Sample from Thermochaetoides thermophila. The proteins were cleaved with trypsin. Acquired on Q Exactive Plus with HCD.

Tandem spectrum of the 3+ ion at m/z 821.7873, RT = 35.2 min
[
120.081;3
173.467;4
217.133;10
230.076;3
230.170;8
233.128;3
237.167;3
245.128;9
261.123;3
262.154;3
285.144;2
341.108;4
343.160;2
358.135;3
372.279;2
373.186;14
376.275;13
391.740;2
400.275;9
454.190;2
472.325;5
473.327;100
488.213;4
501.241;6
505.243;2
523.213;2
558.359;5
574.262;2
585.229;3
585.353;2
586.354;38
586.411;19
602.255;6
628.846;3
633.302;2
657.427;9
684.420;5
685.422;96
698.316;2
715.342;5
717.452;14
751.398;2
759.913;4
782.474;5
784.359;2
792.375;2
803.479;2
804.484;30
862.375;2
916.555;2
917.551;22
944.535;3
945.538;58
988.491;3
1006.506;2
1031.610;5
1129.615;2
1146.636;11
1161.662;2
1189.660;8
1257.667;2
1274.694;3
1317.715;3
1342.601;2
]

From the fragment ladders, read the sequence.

Precursor: m/z 821.7873; charge: 3+; neutral mass: 2462.340 Da.

The y ladder begins at 19.018 (water plus a proton) and is read from the C-terminus:
y1 376.275: +357.257 = K(+229.16)
y2 473.327: +97.052 = P
y3 586.411: +113.084 = L/I
y4 717.452: +131.041 = M
y5 804.484: +87.032 = S
y7 1031.610: +227.126 = a mass that would fit A + R, or L/I + N, or Q + V
y8 1146.636: +115.026 = perhaps D
y9 1274.694: +128.058 = Q
Last y ion to whole peptide (MH+): 1188.65 = an unresolved gap

From a start of one proton (1.007), the b ions read from the N-terminal end:
b2 400.275: +399.268 = a mass that would fit A + V, or G + L/I, after taking off the terminal +229.16
b3 586.354: +186.079 = W
b4 685.422: +99.068 = V
b5 782.474: +97.052 = P
b6 945.538: +163.064 = Y
b8 1189.660: +244.122 = a mass that would fit F + P, or L/I + M
b9 1317.715: +128.055 = Q

So far the sequence reads [399.268]WVPY[244.122]Q[115.026][227.126]SMLPK(+229.16), with masses in place of the unread parts. Read L as L or I.

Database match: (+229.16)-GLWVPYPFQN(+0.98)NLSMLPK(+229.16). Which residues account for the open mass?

(+229.16)-GL accounts for the 399.268 gap (calc. 399.268).
PF accounts for the 244.122 gap (calc. 244.121).
N(+0.98) accounts for the 115.026 gap (calc. 115.027).
NL accounts for the 227.126 gap (calc. 227.127).
Peptide mass: 2462.344 Da (calculated).

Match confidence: strong
Next best: (+229.16)-GLWVPYPFQNN(+0.98)LSMLPK(+229.16) (very weak)
Marked peaks, taking the likeliest candidate: 120.081 -> Imm-F, 217.133 -> PF-CO internal, 230.076 -> N(+0.98)N internal, 230.170 -> cleaved tag, 233.128 -> PY-CO internal, 237.167 -> y2++, 245.128 -> PF internal, 261.123 -> PY internal, 343.160 -> N(+0.98)NL internal, 358.135 -> QN(+0.98)N internal, 372.279 -> a2, 373.186 -> PFQ internal, 376.275 -> y1, 400.275 -> b2, 473.327 -> y2, 488.213 -> PFQN(+0.98) internal, 505.243 -> PYPF internal, 558.359 -> a3, 586.354 -> b3, 586.411 -> y3, 602.255 -> PFQN(+0.98)N internal, 628.846 -> y9-H2O++, 633.302 -> PYPFQ internal, 657.427 -> a4, 685.422 -> b4, 715.342 -> PFQN(+0.98)NL internal, 717.452 -> y4, 751.398 -> y11-NH3++, 759.913 -> y11++, 782.474 -> b5, 804.484 -> y5, 945.538 -> b6, 1031.610 -> y7, 1129.615 -> y8-NH3, 1146.636 -> y8, 1161.662 -> a8, 1189.660 -> b8, 1257.667 -> y9-NH3, 1274.694 -> y9, 1317.715 -> b9